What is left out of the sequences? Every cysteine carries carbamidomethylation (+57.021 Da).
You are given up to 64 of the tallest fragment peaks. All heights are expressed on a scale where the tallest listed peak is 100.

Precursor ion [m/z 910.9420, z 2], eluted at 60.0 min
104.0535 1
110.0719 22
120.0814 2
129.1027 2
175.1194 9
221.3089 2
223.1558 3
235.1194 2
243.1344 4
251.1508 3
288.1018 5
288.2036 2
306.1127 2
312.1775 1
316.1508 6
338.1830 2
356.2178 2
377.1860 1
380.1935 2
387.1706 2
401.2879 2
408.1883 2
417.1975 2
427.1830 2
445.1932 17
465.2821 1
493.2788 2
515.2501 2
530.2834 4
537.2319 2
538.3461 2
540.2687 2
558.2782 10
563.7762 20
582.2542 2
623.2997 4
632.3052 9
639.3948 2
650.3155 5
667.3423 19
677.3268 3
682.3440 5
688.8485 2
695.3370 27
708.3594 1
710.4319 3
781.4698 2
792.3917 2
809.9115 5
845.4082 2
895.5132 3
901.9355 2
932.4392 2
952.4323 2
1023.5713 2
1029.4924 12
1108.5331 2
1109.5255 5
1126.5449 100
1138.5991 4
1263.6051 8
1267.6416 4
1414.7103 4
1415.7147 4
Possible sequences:
- SDLELHPPSYPWSHR [confident, 99%]
Modified residues: none; Matched intensity: 83%; Bond coverage: 11 of 14; Organism: Homo sapiens; Order not shown by the fragments: S1-D2, P11-S13
Explained peaks: y1+ +R = 175.1194 | y2+ +H = 312.1775 | y5+ +PWS = 682.3440 | y6+ +Y = 845.4082 | y7+ +S = 932.4392 | y8+ +P = 1029.4924 | y8++ = 515.2501 | y9+ +P = 1126.5449 | y9++ = 563.7762 | y10+ +H = 1263.6051 | y10++ = 632.3052 | y11++ +L = 688.8485 | y13++ +LE = 809.9115 | b3+ +SDL = 316.1508 | b4+ +E = 445.1932 | b5+ +L = 558.2782 | b6+ +H = 695.3370 | b7+ +P = 792.3917 | y9-H2O+ = 1108.5331 | y9-NH3+ = 1109.5255 | y10-H2O++ = 623.2997 | b4-H2O+ = 427.1830 | b5-H2O+ = 540.2687 | b6-H2O+ = 677.3268 | a4+ = 417.1975 | a5+ = 530.2834 | a6+ = 667.3423 | precursor-H2O++ = 901.9355 | int(LH-CO) = 223.1558 | int(HP) = 235.1194 | int(LE) = 243.1344 | int(LH) = 251.1508 | int(LEL) = 356.2178 | int(ELH) = 380.1935 | int(LELH) = 493.2788 | imm H = 110.0719

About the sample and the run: The sample under study is from Homo sapiens. These are HCD spectra.